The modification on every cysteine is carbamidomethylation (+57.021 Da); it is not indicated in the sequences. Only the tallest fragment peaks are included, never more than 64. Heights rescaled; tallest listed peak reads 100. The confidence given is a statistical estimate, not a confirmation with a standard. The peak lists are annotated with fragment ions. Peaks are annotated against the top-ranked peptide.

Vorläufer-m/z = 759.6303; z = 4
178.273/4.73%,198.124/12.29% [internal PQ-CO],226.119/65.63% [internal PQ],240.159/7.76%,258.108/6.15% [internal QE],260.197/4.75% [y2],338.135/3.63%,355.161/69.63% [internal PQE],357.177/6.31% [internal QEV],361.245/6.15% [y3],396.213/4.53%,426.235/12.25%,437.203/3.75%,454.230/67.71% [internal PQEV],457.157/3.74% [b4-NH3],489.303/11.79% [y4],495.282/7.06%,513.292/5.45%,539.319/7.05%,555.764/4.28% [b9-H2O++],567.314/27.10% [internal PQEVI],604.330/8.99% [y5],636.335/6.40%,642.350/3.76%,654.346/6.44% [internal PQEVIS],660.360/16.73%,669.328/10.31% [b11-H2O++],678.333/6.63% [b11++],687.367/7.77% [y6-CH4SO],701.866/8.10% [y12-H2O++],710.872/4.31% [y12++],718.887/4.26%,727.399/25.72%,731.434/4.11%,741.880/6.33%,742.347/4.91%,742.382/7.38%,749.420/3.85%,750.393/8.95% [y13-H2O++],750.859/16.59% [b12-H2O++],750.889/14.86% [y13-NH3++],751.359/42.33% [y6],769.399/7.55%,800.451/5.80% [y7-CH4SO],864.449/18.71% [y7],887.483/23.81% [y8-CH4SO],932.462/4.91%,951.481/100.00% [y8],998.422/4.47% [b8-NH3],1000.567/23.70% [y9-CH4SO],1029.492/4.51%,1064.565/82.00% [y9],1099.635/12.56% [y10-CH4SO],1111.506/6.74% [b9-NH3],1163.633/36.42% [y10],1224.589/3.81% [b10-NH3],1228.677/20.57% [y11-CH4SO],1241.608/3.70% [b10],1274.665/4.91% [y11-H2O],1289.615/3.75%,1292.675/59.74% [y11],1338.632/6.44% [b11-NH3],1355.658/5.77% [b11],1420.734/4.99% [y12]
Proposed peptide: QTEDLYHQLLNYPQEVISIM(ox)DQTIK
ID confidence: 99%
Modified residues: oxidation on M20
Monoisotopic mass: 3034.4958 Da
Intensity explained: 84%
Cleavages seen: 13 of 24
Protein match: DNA replication licensing factor MCM4 (MCM4, P30665)
Location: 253-277
Taxon: Saccharomyces cerevisiae
Observed mass: 3034.492 Da
Order not shown by the fragments: Q1-L10, Y12-P13, I24-K25

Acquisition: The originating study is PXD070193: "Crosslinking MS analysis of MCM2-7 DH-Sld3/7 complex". Taxon: Saccharomyces cerevisiae. The sample was digested using trypsin. The measurements were made on Orbitrap Fusion Lumos.